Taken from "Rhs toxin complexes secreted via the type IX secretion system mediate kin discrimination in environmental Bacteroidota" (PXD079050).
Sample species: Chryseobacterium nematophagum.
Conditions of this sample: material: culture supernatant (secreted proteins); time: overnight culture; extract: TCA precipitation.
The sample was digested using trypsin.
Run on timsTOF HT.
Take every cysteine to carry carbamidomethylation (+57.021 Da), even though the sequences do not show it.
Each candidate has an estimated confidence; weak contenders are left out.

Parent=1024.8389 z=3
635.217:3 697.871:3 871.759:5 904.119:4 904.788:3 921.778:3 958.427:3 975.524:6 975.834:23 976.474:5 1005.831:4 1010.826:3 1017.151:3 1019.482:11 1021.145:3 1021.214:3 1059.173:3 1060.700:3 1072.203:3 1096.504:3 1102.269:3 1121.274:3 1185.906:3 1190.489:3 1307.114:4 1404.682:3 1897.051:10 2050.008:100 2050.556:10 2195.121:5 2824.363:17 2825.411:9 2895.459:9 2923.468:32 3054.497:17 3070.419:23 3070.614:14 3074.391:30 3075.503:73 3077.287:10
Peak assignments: {"b27": 2923.468, "b26": 2824.363, "a27": 2895.459, "b20": 2195.121}
Likeliest peptide: LLNSITRPGSDHVTLKYPSDGDEDVNVM
How sure: weak
Competing matches: none close
Measured neutral mass: 3071.495 Da